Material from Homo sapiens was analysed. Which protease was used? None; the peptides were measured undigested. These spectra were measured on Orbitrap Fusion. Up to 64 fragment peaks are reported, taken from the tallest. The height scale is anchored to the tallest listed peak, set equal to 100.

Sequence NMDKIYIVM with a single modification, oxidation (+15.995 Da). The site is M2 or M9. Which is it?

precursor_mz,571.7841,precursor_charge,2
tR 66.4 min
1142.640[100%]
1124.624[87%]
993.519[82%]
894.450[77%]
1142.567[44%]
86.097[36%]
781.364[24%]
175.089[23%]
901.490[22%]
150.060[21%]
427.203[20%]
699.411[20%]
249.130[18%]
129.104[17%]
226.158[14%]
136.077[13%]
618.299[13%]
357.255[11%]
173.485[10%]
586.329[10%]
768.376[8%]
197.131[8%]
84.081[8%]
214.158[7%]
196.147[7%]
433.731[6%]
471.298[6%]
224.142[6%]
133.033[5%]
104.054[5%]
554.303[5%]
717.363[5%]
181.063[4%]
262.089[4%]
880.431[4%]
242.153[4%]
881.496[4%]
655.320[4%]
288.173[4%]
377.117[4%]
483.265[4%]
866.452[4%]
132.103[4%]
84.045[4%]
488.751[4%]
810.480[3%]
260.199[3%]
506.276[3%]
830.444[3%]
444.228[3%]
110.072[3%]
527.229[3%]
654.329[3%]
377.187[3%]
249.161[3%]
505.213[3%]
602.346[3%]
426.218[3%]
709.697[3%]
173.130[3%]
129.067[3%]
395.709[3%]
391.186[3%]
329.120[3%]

Judged by b6 at 781.364, b7 at 894.450 and b8 at 993.519, the fit is to M2 and not to M9. The modification sits at M2, so the peptide is NM(+15.99)DKIYIVM.

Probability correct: 0.99
Peak labels:
ion	m/z
Imm-K-NH3	84.081
Imm-L/I	86.097
Imm-M	104.054
Imm-Y	136.077
y1	150.060
y2	249.130
b2	262.089
b3	377.117
b6++	391.186
b8-NH3++	488.751
b4	505.213
b5-CH4SO	554.303
b5	618.299
b6-CH4SO	717.363
b6	781.364
a7	866.452
y7	881.496
b7	894.450
b8	993.519
parent	1142.567